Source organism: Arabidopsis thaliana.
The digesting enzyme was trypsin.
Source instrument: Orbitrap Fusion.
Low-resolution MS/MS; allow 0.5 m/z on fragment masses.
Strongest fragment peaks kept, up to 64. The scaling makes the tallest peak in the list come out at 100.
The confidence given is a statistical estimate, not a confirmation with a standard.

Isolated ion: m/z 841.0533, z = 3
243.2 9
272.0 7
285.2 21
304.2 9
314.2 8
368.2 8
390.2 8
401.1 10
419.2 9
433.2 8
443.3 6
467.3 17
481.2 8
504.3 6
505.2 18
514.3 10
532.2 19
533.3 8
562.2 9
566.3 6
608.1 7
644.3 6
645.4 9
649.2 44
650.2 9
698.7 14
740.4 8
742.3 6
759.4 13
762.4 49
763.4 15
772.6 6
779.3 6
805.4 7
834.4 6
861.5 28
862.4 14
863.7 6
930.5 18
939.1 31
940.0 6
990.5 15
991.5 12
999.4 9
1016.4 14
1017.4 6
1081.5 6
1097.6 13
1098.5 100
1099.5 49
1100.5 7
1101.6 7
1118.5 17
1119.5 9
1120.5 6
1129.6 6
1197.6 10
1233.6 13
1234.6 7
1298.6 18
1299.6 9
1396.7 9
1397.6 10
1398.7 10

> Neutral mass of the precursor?
2520.138 Da, i.e. (m/z − 1.00728) × 3.

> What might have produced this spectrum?
IEASMIPNGPDYDQEVISEEER
Est. probability: 99%

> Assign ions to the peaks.
304.2: y2 | 433.2: y3 | 562.2: y4 | 649.2: y5 | 762.4: y6 | 861.5: y7 | 990.5: y8 | 1118.5: y9 | 1233.6: y10 | 1396.7: y11 | 698.7: y11++ | 939.1: y16++ | 243.2: b2 | 314.2: b3 | 401.1: b4 | 532.2: b5 | 645.4: b6 | 742.3: b7 | 514.3: b5-H2O | 504.3: a5 | 533.3: b5 M+1 | 650.2: y5 M+1 | 763.4: y6 M+1 | 862.4: y7 M+1 | 1119.5: y9 M+1 | 1234.6: y10 M+1

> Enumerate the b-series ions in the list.
b2, b3, b4, b5, b6 and b7.

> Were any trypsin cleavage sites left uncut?
None.

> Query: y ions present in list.
y2, y3, y4, y5, y6, y7, y8, y9, y10, y11 and y16.